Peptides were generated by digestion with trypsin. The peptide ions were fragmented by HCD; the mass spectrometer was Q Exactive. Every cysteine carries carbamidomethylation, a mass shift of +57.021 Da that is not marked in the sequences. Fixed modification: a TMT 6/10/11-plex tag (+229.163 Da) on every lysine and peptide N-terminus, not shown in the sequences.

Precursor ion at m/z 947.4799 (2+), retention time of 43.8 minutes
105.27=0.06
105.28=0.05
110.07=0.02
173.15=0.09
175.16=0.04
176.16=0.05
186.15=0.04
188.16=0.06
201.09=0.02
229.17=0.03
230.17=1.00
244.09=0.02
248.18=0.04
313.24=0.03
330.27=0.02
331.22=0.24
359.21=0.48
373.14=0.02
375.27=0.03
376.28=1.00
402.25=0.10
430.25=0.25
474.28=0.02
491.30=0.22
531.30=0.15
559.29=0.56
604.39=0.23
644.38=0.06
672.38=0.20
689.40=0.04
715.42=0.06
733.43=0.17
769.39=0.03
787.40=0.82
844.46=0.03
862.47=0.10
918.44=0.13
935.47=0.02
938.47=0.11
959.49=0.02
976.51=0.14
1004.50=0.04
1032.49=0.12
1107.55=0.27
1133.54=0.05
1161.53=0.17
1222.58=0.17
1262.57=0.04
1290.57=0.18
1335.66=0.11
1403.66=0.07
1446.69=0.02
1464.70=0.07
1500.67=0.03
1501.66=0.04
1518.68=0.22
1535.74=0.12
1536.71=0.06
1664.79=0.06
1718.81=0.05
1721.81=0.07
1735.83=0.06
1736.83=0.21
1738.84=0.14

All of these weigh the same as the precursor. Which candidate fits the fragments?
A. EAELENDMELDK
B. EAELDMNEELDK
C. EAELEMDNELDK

Option B, EAELDMNEELDK.

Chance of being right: 99%
Explained peaks: y1 = 376.28; y2 = 491.30; y3 = 604.39; y4 = 733.43; y5 = 862.47; y6 = 976.51; y7 = 1107.55; y8 = 1222.58; y9 = 1335.66; y10 = 1464.70; y11 = 1535.74; b1 = 359.21; b2 = 430.25; b3 = 559.29; b4 = 672.38; b5 = 787.40; b6 = 918.44; b7 = 1032.49; b8 = 1161.53; b9 = 1290.57; b10 = 1403.66; b11 = 1518.68; y2-NH3 = 474.28; y4-H2O = 715.42; y5-H2O = 844.46; y6-NH3 = 959.49; y10-H2O = 1446.69; b5-H2O = 769.39; b11-H2O = 1500.67; b11-NH3 = 1501.66; a1 = 331.22; a2 = 402.25; a3 = 531.30; a4 = 644.38; a7 = 1004.50; a8 = 1133.54; a9 = 1262.57; p-H2O²⁺ = 938.47; AE internal = 201.09; NE internal = 244.09; NEE internal = 373.14; intact tag = 230.17